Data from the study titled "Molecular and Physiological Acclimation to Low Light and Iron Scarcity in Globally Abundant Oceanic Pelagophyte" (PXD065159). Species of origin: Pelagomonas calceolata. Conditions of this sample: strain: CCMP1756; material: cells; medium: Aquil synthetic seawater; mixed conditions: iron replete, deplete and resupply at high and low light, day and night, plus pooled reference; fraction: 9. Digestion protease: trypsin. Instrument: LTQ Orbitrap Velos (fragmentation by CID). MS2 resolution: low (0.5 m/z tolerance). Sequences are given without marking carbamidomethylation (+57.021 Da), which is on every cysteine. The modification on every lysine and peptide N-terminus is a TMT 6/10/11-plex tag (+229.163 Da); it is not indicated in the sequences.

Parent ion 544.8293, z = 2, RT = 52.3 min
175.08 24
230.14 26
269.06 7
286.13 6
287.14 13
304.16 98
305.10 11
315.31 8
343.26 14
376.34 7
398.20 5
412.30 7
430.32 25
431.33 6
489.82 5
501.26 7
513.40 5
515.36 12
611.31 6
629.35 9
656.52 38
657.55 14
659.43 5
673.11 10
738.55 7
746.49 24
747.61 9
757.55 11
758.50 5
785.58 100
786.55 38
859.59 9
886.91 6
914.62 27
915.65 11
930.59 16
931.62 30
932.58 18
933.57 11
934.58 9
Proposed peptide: LSILEER [probable]
PTMs: only the fixed ones; Precursor error: +0.0 ppm; Explained intensity: 70%; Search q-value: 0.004; Protein match: 40S ribosomal protein S4 (PECAL_3P09640, A0A8J2SF97); Location: 246-252; Precursor neutral mass: 1087.644 Da
Annotated peaks: b5 785.58, y2 304.16, b4 656.52, b5 isotope 786.55, b6 914.62, b2 430.32, y1 175.08, y6 746.49, b1 343.26, b4 isotope 657.55, y2-NH3 287.14, a3 515.36, b6 isotope 915.65, a5 757.55, y6 isotope 747.61, a1 315.31, b2-H2O 412.30, y2-H2O 286.13, b2 isotope 431.33, y5 659.43